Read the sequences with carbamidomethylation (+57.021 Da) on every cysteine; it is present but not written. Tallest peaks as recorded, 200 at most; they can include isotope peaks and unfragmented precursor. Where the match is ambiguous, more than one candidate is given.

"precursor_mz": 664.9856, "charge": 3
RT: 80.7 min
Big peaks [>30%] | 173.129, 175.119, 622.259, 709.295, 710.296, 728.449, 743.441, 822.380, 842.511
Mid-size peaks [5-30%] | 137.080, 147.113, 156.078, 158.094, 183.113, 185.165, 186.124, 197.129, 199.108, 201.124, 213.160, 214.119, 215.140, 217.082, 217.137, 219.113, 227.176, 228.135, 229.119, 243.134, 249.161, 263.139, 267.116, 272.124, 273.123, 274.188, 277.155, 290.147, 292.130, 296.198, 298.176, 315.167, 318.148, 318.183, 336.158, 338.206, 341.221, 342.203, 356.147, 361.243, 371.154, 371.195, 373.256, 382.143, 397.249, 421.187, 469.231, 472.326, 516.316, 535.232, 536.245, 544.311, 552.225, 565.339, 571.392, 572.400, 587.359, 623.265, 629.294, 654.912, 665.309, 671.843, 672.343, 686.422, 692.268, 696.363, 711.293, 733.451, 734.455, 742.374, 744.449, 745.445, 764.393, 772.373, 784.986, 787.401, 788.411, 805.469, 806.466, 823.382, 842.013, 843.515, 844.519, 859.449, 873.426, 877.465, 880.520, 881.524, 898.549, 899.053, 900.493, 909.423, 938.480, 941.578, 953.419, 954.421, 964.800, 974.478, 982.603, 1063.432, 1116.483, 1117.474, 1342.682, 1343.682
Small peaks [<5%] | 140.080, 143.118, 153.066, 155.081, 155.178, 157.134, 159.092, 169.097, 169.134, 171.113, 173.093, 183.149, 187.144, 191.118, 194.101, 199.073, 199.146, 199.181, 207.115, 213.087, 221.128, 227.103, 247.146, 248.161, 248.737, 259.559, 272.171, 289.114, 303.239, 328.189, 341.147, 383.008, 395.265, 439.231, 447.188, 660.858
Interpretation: LYATESIVYMLSSNMDR
Posterior probability: 0.99
Competing matches: none close
Modified residues: none; Molecular formula: C86H137N21O29S2; Precursor mass error: +0.9 ppm; Share of listed intensity explained: 27%; Backbone bonds with an ion: 10 of 16; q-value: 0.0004; Precursor neutral mass: 1991.935 Da; Order not fixed by the main ion series: L1-Y2, A3-V8
Peak labels:
m/z 175.12: y1
m/z 290.15: y2
m/z 421.19: y3
m/z 535.23: y4
m/z 622.26: y5
m/z 709.30: y6
m/z 822.38: y7
m/z 953.42: y8
m/z 1116.48: y9
m/z 277.16: b2
m/z 877.47: b8
m/z 158.09: y1-NH3
m/z 273.12: y2-NH3
m/z 692.27: y6-NH3
m/z 249.16: a2
m/z 289.11: internal-SSN
m/z 318.15: internal-YAT-H2O
m/z 336.16: internal-YAT
m/z 623.27: y5 M+1
m/z 710.30: y6 M+1
m/z 711.29: y6 M+2
m/z 823.38: y7 M+1
m/z 954.42: y8 M+1

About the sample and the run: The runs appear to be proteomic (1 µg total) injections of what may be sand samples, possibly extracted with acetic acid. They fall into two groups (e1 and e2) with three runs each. Proteins were subjected to digestion with trypsin. Acquired with HCD fragmentation.